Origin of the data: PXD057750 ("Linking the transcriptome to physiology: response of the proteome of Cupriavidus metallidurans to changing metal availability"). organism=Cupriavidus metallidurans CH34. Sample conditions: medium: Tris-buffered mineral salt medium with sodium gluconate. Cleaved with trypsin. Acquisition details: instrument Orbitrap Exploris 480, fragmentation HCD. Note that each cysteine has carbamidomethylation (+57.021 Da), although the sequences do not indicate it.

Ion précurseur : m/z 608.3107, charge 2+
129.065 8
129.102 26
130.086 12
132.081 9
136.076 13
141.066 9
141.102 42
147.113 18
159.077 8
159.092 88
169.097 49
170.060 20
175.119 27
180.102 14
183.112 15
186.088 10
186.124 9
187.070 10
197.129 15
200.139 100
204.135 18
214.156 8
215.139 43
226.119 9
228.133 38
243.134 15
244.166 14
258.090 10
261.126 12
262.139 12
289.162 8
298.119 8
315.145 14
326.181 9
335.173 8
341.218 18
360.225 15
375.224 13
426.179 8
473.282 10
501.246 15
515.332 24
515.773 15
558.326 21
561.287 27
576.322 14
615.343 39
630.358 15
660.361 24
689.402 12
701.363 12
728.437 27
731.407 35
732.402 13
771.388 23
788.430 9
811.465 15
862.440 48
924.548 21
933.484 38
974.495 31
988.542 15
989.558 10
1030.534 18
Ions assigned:
175.119 → y1 +R
289.162 → y3 +GG
515.332 → y5 +LL
630.358 → y6 +D
731.407 → y7 +T
862.440 → y8 +M
933.484 → y9 +A
1030.534 → y10 +P
515.773 → y10++
186.088 → b3 +GGA
Leading candidate: GGAPAMTDLLGGR, probability 0.99
Modified residues: none
Chemical formula: C50H86N16O17S
Share of listed intensity explained: 18%
Cleavages seen: 8 of 12
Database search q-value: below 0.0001
Protein match: Extra-cytoplasmic solute receptor (bugT, Q1LDG3)
Precursor neutral mass: 1214.607 Da
Likely also present: NILM[Oxidation]IGPTGVGK, 2+, precursor 608.34. Ions: y1 147.113, y2 204.135, b2 228.133, b3 341.218, y4 360.225, y6 558.326, y7 615.343